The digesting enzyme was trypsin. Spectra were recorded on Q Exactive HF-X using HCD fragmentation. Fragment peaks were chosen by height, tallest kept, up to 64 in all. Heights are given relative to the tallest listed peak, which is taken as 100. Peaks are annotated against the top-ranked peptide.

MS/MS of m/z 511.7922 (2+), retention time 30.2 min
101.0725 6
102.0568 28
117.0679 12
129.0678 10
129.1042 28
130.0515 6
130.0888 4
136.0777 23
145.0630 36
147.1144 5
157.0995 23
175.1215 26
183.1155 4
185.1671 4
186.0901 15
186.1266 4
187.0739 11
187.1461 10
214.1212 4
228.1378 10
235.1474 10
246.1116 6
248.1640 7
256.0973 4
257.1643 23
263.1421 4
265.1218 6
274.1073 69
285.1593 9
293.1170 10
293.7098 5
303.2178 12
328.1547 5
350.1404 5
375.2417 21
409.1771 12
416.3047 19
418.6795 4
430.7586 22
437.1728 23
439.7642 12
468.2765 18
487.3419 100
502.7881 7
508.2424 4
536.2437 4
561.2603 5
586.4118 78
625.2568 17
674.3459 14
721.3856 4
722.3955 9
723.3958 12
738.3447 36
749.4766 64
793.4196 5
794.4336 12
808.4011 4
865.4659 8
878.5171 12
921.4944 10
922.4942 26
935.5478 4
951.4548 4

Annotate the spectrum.
175.1215 is y(1) | 303.2178 is y(2) | 416.3047 is y(3) | 487.3419 is y(4) | 586.4118 is y(5) | 293.7098 is y(5)++ | 749.4766 is y(6) | 375.2417 is y(6)++ | 878.5171 is y(7) | 439.7642 is y(7)++ | 935.5478 is y(8) | 468.2765 is y(8)++ | 145.0630 is b(2) | 274.1073 is b(3) | 437.1728 is b(4) | 536.2437 is b(5) | 430.7586 is y(7)-H2O++ | 256.0973 is b(3)-H2O | 117.0679 is a(2) | 246.1116 is a(3) | 409.1771 is a(4) | 502.7881 is parent-H2O++ | 187.0739 is internal-GE | 235.1474 is internal-YV-CO | 263.1421 is internal-YV | 265.1218 is internal-EY-CO | 293.1170 is internal-EY | 350.1404 is internal-GEY | 102.0568 is imm E | 136.0777 is imm Y

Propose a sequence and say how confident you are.
1. SGEYVALKR, secure
Probably mixed in: AGGVLDM(ox)DTK (2+), giving 129.0678 is b(2) | 147.1144 is y(1) | 186.0901 is b(3) | 248.1640 is y(2) | 285.1593 is b(4) | 625.2568 is y(5) | 738.3447 is y(6) | 951.4548 is y(9)